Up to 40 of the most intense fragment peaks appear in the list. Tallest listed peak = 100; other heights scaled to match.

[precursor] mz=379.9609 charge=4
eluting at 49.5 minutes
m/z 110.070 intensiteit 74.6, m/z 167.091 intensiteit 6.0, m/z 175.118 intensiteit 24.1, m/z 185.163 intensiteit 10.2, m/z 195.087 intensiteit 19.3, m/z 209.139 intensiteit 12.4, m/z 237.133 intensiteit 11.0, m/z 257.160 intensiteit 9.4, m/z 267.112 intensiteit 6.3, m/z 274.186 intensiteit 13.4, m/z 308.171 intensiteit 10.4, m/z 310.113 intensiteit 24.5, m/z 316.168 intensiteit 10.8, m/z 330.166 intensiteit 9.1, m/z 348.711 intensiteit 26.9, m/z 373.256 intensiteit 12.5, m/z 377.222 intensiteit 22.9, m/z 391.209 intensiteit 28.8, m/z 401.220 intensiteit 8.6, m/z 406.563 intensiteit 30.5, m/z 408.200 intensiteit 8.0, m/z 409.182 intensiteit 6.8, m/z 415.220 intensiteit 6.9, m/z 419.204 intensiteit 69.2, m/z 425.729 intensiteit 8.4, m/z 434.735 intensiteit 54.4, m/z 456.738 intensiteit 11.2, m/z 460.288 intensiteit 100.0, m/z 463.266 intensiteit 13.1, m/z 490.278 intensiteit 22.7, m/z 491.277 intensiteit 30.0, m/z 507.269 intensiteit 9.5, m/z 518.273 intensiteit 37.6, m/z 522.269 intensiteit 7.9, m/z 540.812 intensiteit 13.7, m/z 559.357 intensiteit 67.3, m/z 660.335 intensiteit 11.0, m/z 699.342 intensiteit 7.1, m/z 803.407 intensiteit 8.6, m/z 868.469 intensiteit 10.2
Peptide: EGLHVLDGHVSVVR, probability 99%
Monoisotopic mass: 1515.8158 Da | Error: -0.8 ppm | Explained intensity: 83% | Bonds covered: 12 of 13 | Neutral mass: 1515.814 Da | Order not fixed by the main ion series: G2-L3
Explained peaks: 460.288 [y4] | 110.070 [immonium H] | 419.204 [b4-H2O] | 559.357 [y5] | 434.735 [y8^2+] | 518.273 [b5-H2O] | 406.563 [y11^3+] | 491.277 [y9^2+] | 348.711 [y6^2+] | 310.113 [int DGH] | 175.118 [y1] | 377.222 [y7^2+] | 195.087 [int GH] | 540.812 [y10^2+] | 274.186 [y2] | 463.266 [y13^3+] | 373.256 [y3] | 209.139 [int HV-CO] | 237.133 [int HV] | 308.171 [int GLH] | 868.469 [y8] | 257.160 [y2-NH3] | 803.407 [b8-H2O] | 425.729 [y8-H2O^2+] | 415.220 [b12^3+] | 409.182 [int DGHV] | 167.091 [int GH-CO]

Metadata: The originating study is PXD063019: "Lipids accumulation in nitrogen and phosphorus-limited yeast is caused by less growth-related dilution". Species in the dataset: Yarrowia lipolytica and Rhodotorula toruloides. Enzyme: trypsin. Peptides were fragmented with HCD.